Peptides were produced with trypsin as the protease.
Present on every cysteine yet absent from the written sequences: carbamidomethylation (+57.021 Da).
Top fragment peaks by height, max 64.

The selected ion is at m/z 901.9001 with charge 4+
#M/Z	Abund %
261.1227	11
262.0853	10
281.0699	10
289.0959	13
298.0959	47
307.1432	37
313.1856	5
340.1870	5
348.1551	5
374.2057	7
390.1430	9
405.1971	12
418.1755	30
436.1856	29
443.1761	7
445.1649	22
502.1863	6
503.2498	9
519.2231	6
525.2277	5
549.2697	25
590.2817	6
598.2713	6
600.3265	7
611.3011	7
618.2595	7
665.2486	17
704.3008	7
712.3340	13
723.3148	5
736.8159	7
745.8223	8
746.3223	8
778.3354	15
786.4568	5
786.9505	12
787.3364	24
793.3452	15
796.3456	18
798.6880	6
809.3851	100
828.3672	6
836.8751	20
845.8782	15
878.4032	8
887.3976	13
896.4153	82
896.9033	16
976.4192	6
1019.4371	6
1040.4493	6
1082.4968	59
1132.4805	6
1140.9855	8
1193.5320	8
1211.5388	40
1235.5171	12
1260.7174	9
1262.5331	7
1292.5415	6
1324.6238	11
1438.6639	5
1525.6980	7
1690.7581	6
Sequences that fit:
1) CHFGYKPETDGPTTVTCQSNLEWSPYIECK: firm
Modifications: only the fixed ones
Chemical formula: C157H230N40O52S3
Matched intensity: 85%
Cleavages seen: 23 of 29
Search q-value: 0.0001
Precursor neutral mass: 3603.571 Da
Order taken from the database: C1-H2, P7-E8, T9-D10, P12-T13, T16-C17, C29-K30
Peaks accounted for: 261.12 -> internal PY, 262.09 -> internal TC, 289.10 -> internal CQ, 298.10 -> b2, 307.14 -> y2, 348.16 -> y5-17(2+), 374.21 -> internal PYI, 390.14 -> internal TCQ, 405.20 -> y6(2+), 418.18 -> y3-18, 436.19 -> y3, 443.18 -> internal PETD, 445.16 -> b3, 502.19 -> b4, 503.25 -> internal PYIE, 549.27 -> y4, 618.26 -> b10(2+), 665.25 -> b5, 712.33 -> y5, 736.82 -> b13-18(2+), 745.82 -> b13(2+), 746.32 -> b13(2+) M+1, 787.34 -> b14-18(2+), 793.35 -> b6, 796.35 -> b14(2+), 798.69 -> b21(3+), 809.39 -> y6, 836.88 -> b15-18(2+), 845.88 -> b15(2+), 878.40 -> y7-18, 887.40 -> b16-18(2+), 896.42 -> y7, 976.42 -> b17(2+), 1019.44 -> b8, 1040.45 -> b18(2+), 1082.50 -> y8, 1132.48 -> b20-17(2+), 1140.99 -> b20(2+), 1193.53 -> y9-18, 1211.54 -> y9, 1235.52 -> b10, 1292.54 -> b11, 1324.62 -> y10, 1438.66 -> y11, 1525.70 -> y12, 1690.76 -> b15